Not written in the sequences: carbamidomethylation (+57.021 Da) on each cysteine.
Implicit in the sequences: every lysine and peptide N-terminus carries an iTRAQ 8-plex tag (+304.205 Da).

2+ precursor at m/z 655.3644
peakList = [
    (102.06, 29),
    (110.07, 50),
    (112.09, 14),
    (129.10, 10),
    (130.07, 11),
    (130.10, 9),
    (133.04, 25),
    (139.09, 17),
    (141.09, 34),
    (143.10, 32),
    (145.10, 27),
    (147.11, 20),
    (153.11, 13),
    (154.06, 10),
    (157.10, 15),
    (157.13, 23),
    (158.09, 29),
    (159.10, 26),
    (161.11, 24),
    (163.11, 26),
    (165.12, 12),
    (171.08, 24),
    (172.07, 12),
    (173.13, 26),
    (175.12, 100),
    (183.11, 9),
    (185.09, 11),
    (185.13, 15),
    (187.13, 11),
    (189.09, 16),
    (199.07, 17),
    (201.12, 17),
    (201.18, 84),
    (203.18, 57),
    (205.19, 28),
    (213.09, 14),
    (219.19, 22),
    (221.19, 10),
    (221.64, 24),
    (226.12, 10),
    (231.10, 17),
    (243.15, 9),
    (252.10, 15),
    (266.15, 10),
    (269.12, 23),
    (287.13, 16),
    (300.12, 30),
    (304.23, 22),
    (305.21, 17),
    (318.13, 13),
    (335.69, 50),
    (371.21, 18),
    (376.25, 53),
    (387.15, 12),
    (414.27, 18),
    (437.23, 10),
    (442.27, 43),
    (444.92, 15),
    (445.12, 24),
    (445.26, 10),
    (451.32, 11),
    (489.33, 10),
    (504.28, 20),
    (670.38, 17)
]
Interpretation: ALSTESIER
Probability correct: 99%
Mods: only the fixed ones
Calculated monoisotopic mass: 1308.7192 Da
Error: -3.8 ppm
Share of listed intensity explained: 20%
Bond coverage: 4 of 8
From protein: [Pyruvate dehydrogenase (acetyl-transferring)] kinase isozyme 1, mitochondrial (Pdk1, Q63065)
Precursor neutral mass: 1308.714 Da
Order not shown by the fragments: S3-E5, S6-E8
Peak annotations: 175.12 is y1; 504.28 is y4; 376.25 is b1; 489.33 is b2; 158.09 is y1-NH3; 287.13 is y2-NH3; 102.06 is immonium E; 112.09 is immonium R-NH3; 305.21 is intact tag

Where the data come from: Material from Rattus rattus was analysed. Conditions of this sample: material: INS-1E insulinoma cells; strain: INS-1E. The protein sample was treated with trypsin for digestion. Fragmentation: HCD; instrument: LTQ Orbitrap Velos.